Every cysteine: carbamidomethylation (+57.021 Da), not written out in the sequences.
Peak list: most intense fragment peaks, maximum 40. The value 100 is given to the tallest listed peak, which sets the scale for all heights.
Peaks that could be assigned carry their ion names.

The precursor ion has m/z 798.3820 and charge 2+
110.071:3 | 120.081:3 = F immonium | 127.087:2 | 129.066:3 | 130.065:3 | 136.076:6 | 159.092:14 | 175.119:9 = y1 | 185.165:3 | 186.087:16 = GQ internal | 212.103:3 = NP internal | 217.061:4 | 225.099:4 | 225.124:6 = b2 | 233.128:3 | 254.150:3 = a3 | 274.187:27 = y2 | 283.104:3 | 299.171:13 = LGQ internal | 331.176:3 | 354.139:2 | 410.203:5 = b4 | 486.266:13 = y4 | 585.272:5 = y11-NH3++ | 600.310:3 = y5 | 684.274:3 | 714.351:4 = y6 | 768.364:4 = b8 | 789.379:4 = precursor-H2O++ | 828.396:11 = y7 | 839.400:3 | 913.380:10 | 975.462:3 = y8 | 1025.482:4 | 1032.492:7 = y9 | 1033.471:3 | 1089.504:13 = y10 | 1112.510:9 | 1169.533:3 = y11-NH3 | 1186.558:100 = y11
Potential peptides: {"[-17.0265]-QLGQPGGFNNNPDVR": "very strong"}
Molecular formula: C68H102N22O23; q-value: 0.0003; Neutral mass: 1594.749 Da; Residues whose order the peaks leave open: Q1-L2, G3-Q4, P12-D13

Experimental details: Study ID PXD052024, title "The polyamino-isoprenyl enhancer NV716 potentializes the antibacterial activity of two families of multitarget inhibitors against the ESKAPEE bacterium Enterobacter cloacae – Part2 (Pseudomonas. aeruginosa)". Material from Pseudomonas aeruginosa BWHPSA046 was analysed. Conditions of this sample: strain: PAO1; material: total cell lysate; extract: streptavidin enrichment of desthiobiotin-clicked proteins. Digestion: trypsin. Instrument = Q Exactive Plus. Charge deconvolution was applied to those fragments whose charge was readable.